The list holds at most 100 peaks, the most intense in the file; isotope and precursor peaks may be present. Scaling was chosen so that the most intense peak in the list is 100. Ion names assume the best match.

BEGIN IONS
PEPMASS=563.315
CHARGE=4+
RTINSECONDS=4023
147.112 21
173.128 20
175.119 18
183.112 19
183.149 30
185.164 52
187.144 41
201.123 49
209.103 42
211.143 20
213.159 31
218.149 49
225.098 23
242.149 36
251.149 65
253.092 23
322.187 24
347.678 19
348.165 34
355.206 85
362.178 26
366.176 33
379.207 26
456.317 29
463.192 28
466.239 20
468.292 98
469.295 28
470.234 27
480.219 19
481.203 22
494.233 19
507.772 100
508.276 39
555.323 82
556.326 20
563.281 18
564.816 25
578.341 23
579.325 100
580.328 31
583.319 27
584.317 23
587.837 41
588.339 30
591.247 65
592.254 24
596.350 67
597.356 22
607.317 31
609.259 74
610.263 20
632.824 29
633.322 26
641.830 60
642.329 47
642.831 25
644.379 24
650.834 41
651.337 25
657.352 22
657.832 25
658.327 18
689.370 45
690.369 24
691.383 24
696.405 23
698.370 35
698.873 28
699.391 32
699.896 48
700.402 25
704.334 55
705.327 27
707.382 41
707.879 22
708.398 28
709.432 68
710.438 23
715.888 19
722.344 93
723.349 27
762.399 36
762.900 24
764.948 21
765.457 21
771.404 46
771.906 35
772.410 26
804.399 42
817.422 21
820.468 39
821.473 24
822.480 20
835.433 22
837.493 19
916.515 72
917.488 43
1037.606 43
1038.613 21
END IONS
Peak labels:
147.112: y1
218.149: y2
355.206: y3
468.292: y4
596.350: y5
709.432: y6
837.493: y7
1037.606: y9
587.837: y10++
644.379: y11++
764.948: y13++
366.176: b3
481.203: b4
609.259: b5
722.344: b6
835.433: b7
607.317: b10++
650.834: b11++
707.382: b12++
771.404: b13++
579.325: y5-NH3
820.468: y7-NH3
699.896: y12-NH3++
348.165: b3-H2O
463.192: b4-H2O
591.247: b5-H2O
704.334: b6-H2O
817.422: b7-H2O
641.830: b11-H2O++
698.370: b12-H2O++
762.399: b13-H2O++
201.123: a2
209.103: internal HA
225.098: internal HS
242.149: internal QL
251.149: internal LH
253.092: internal HD
322.187: internal LHA
379.207: internal QLH
466.239: internal QLHS
480.219: internal VHDQ
494.233: internal HDQL
469.295: y4 isotope
580.328: y5-NH3 isotope
588.339: y10++ isotope
592.254: b5-H2O isotope
597.356: y5 isotope
610.263: b5 isotope
642.329: b11-H2O++ isotope
642.831: b11-H2O++ 2nd isotope
651.337: b11++ isotope
698.873: b12-H2O++ isotope
700.402: y12-NH3++ isotope
707.879: b12++ isotope
710.438: y6 isotope
723.349: b6 isotope
762.900: b13-H2O++ isotope
771.906: b13++ isotope
772.410: b13++ 2nd isotope
821.473: y7-NH3 isotope
822.480: y7-NH3 2nd isotope
1038.613: y9 isotope
What it could be:
1. EVHDQLLQLHSIQLQLHAK (99%)
Formula: C100H164N30O29
Calculated mass: 2249.2280 Da
Bond coverage: 16 of 18
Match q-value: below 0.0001
Protein: Golgi-associated PDZ and coiled-coil motif-containing protein (GOPC, Q9HD26)
Protein positions: 118-136
Organism: Homo sapiens
Precursor neutral mass: 2249.231 Da
Stretches of unproven order: E1-H3

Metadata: Organism(s): Homo sapiens. Recorded for this sample: strain: RPTEC/TERT1; material: renal proximal tubular epithelial cells; genotype: APEX2 only; extract: streptavidin enrichment of biotinylated proteins. Digested with trypsin. Run on Q Exactive.